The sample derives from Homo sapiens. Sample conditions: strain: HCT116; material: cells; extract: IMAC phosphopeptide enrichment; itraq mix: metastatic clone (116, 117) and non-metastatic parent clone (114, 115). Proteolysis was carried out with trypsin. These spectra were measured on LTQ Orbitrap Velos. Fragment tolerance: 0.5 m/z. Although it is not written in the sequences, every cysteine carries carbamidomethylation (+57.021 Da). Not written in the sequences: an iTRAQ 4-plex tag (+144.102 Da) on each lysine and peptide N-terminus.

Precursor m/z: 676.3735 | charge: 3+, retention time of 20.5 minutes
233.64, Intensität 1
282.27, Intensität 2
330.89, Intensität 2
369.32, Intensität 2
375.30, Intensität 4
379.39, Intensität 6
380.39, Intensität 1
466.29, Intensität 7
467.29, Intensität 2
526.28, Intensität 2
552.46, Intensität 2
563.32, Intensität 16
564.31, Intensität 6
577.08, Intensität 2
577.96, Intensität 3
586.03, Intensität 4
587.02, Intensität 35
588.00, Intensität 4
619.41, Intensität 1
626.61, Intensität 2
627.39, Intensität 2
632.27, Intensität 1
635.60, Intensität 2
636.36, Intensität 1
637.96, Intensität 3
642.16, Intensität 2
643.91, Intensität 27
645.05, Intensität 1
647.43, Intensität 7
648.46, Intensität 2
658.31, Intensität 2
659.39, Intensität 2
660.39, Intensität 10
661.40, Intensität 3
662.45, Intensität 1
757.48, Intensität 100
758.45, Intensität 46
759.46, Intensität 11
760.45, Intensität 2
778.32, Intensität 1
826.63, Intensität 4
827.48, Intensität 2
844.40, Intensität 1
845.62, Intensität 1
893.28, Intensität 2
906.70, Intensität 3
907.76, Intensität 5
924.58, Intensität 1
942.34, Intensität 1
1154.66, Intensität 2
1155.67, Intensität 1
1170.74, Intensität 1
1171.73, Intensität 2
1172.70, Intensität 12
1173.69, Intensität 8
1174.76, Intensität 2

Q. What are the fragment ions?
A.
466.29,y4
563.32,y5
660.39,y6
757.48,y7
379.39,y7^2+
375.30,b2
647.43,b3
552.46,b6^2+
1172.70,b7-H3PO4
587.02,b7-H3PO4^2+
643.91,precursor-H3PO4^3+
467.29,y4 isotope
564.31,y5 isotope
648.46,b3 isotope
661.40,y6 isotope
758.45,y7 isotope
1173.69,b7-H3PO4 isotope

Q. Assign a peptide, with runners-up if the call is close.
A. TEKPSKS(+79.97)PPPPPPR (0.90) or TEKPS(+79.97)KSPPPPPPR (0.10)

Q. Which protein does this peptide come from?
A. SRC kinase signaling inhibitor 1 (SRCIN1, Q9C0H9), residues 997 to 1010.